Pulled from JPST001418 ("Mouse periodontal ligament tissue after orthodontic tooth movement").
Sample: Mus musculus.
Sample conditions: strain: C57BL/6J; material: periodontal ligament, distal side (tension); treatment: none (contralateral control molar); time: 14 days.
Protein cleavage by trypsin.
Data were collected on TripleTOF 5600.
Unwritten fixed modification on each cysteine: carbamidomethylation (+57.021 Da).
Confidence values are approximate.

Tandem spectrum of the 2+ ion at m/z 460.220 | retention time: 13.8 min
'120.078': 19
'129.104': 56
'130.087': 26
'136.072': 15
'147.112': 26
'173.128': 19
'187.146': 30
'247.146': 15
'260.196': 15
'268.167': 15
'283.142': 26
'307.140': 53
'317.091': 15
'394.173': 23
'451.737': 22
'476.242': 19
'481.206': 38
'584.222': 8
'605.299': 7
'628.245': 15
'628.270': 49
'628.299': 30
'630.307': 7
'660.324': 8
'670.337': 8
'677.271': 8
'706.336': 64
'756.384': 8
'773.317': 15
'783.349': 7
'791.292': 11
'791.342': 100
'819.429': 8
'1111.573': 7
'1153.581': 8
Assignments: 147.112 -> y1, 307.140 -> y2, 394.173 -> y3, 481.206 -> y4, 628.270 -> y5, 791.342 -> y6, 773.317 -> b6, 130.087 -> y1-NH3, 120.078 -> Imm-F, 136.072 -> Imm-Y
Potential peptides:
1. KYFSSCK: 99%
Mods: only the fixed ones | Molecular formula: C41H62N10O12S | Share of listed intensity explained: 46% | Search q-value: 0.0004 | Precursor neutral mass: 918.425 Da